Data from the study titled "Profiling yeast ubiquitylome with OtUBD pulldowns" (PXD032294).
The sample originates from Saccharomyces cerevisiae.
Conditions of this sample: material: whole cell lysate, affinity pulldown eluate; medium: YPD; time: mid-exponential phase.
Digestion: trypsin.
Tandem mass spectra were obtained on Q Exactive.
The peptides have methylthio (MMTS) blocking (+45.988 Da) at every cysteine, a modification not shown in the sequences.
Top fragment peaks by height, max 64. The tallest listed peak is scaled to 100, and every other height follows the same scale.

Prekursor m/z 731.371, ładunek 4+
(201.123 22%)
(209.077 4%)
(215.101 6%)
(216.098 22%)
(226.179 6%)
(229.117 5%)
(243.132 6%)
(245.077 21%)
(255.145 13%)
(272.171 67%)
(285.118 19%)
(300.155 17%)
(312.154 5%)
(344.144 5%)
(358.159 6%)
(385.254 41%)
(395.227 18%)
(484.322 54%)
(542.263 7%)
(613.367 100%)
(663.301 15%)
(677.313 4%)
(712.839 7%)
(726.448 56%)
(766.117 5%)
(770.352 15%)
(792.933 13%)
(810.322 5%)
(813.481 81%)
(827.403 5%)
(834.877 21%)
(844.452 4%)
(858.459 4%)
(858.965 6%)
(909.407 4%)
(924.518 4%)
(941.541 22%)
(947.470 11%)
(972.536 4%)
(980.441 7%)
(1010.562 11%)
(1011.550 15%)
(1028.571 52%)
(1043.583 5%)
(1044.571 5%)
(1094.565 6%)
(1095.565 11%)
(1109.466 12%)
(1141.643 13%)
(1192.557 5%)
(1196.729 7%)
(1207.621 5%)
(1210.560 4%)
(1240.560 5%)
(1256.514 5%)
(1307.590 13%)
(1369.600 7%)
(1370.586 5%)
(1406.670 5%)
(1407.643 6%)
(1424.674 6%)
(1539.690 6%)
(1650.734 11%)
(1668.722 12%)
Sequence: EGILM(ox)AVDHLDDVDEILSQSLEVIPR - confident
Mods: oxidation on M5
Calculated monoisotopic mass: 2921.4692 Da
Explained intensity: 83%
Bond coverage: 16 of 25
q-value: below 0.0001
Protein match: Acetyl-CoA carboxylase (ACC1, Q00955)
Position in protein: 1174-1199
Peak identities: 201.123 is int. LS, 215.101 is int. VD, 216.098 is int. SQ, 229.117 is int. LD, 243.132 is int. EI, 245.077 is int. DE, 255.145 is y2-NH3, 272.171 is y2, 300.155 is b3, 344.144 is int. LDD, 358.159 is int. DEI, 385.254 is y3, 395.227 is b4-H2O, 484.322 is y4, 542.263 is b5-H2O, 613.367 is y5, 663.301 is b12(2+), 712.839 is b13(2+), 726.448 is y6, 770.352 is b14(2+), 813.481 is y7, 827.403 is b8-H2O, 834.877 is b15(2+), 924.518 is y8-NH3, 941.541 is y8, 1010.562 is y9-H2O, 1011.550 is y9-NH3, 1028.571 is y9, 1095.565 is b10, 1141.643 is y10, 1192.557 is b11-H2O, 1210.560 is b11, 1307.590 is b12-H2O, 1406.670 is b13-H2O, 1424.674 is b13, 1539.690 is b14, 1650.734 is b15-H2O, 1668.722 is b15